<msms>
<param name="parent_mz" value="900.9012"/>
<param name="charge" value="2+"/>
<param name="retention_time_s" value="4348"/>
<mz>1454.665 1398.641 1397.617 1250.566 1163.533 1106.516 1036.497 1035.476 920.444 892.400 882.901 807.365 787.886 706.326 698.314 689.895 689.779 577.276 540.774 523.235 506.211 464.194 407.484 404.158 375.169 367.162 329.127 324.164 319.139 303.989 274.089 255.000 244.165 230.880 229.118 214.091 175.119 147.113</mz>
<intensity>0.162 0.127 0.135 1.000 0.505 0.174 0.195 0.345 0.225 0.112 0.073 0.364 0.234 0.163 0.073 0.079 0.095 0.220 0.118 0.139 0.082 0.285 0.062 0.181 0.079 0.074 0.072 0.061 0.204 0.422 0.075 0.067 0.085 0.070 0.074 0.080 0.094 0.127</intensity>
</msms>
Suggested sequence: MTNGFSGADLTEIC(+57.02)Q(+0.98)R
Match confidence: 99%
Mods: carbamidomethylation on C14 and deamidation on Q15
Theoretical neutral mass: 1799.7818 Da
Precursor mass error: +3.3 ppm
Order not fixed by the main ion series: M1-N3, C14-Q15
Fragment annotation: 175.12 (y1 +R); 464.19 (y3 +C(+57.02)Q(+0.98)); 577.28 (y4 +I); 706.33 (y5 +E); 807.37 (y6 +T); 920.44 (y7 +L); 1035.48 (y8 +D); 1106.52 (y9 +A); 1163.53 (y10 +G); 1250.57 (y11 +S); 1397.62 (y12 +F); 1454.67 (y13 +G); 404.16 (b4); 329.13 (b3-18); 319.14 (a3); 892.40 (p-17^2); 229.12 (internal DL)

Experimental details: The biological material was derived from Bos taurus. The sample: material: testes parenchyma. Cleavage enzyme: trypsin. Instrument: Q Exactive, HCD.